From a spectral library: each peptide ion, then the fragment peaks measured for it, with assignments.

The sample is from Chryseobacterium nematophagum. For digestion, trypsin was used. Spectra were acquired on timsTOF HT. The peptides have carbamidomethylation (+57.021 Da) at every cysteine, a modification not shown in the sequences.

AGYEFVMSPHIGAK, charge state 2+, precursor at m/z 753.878
275.171	5	y3
284.122	6	?
292.129	7	b3
293.114	7	int(YE)
380.229	10	?
383.189	6	?
383.198	4	?
388.256	8	y4
393.175	4	a4
421.173	15	b4
440.186	6	?
475.222	5	?
497.208	4	?
522.234	6	?
523.220	4	?
525.290	5	?
525.311	10	?
525.318	6	y5
540.247	15	a5
543.301	4	?
555.391	4	?
566.273	6	?
568.240	33	b5
583.380	6	?
608.308	4	y11²⁺
622.310	6	?
622.369	33	y6
623.290	4	?
639.316	10	a6
667.311	19	b6
694.334	7	?
709.400	56	y7
744.864	4	prec-H2O²⁺
762.415	5	?
793.404	5	?
798.341	4	b7
822.427	6	y8-H2O
840.441	100	y8
885.378	5	b8
907.469	8	?
925.477	4	?
939.506	56	y9
941.528	4	?
965.567	8	?
1007.532	5	?
1012.575	7	?
1085.574	9	?
1086.577	44	y10
1119.500	5	b10
1125.669	16	?
1197.612	16	y11-H2O
1215.611	8	?
1215.621	8	y11
1378.696	5	y12
1380.782	5	?
1394.774	16	?
1408.788	14	?
1489.837	11	?
1489.857	6	?
1506.673	5	?
1506.743	32	prec
1506.753	36	?
1507.792	16	?
1507.854	39	?
Certainty: 99%

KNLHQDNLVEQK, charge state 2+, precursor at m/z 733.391
404.217	1	y3
465.292	1	a4
482.254	2	b8²⁺
493.289	3	b4
503.280	1	y4
556.284	2	?
601.763	1	?
621.345	2	b5
660.340	2	b11²⁺
723.827	1	?
725.391	1	?
736.374	3	b6
850.413	1	b7
935.506	1	?
935.518	1	?
973.498	2	y8
1062.570	3	b9
1110.556	1	y9
1191.589	1	?
1191.617	4	b10
1207.648	1	?
1223.626	2	?
1223.640	2	y10
1319.657	3	?
1337.681	4	y11
1448.749	9	?
1463.818	3	?
1464.695	5	?
1465.575	4	?
1465.616	4	?
1465.776	100	prec
1466.712	3	?
Certainty: 99%